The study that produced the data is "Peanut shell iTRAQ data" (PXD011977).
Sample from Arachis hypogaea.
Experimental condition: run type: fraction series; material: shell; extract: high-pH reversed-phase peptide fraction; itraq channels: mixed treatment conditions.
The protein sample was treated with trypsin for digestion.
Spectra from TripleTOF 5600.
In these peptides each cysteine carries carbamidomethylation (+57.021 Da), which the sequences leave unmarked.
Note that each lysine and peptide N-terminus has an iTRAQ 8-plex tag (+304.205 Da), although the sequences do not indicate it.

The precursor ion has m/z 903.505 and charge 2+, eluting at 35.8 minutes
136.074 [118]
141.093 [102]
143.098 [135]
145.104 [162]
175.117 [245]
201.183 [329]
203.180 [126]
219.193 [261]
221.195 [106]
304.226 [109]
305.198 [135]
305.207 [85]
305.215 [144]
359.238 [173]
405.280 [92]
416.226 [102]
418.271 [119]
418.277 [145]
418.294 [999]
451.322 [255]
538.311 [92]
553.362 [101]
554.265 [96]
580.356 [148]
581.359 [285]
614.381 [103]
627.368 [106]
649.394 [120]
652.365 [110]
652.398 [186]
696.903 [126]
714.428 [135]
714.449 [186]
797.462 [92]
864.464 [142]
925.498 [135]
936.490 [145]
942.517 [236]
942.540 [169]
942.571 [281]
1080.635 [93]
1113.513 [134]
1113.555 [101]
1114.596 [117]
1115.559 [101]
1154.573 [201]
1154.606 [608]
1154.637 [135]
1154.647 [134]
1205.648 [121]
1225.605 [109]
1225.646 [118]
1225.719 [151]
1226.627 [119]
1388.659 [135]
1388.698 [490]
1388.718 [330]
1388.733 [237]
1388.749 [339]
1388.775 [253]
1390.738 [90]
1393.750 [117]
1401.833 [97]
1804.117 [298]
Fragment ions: imm Y = 136.074; y1 = 175.117; y3 = 359.238; b1 = 418.294; a2 = 553.362; b2 = 581.359; b3 = 652.398; y7-NH3 = 797.462; b5 = 864.464; y8-NH3 = 925.498; y8 = 942.540; y10 = 1154.606; b8 = 1205.648; y11 = 1225.646; y12 = 1388.718
Peptide candidates:
1) IYAPDQNVLEALR (confident)
Modified residues: only the fixed ones
Elemental formula: C74[13C]7H132N21[15N]O24
Calculated monoisotopic mass: 1804.9990 Da
Matched intensity: 33%
Backbone bonds with an ion: 7 of 12
Protein's organism: Arachis hypogaea
Observed mass: 1804.995 Da
Stretches of unproven order: P4-D5, Q6-V8, L9-E10, A11-L12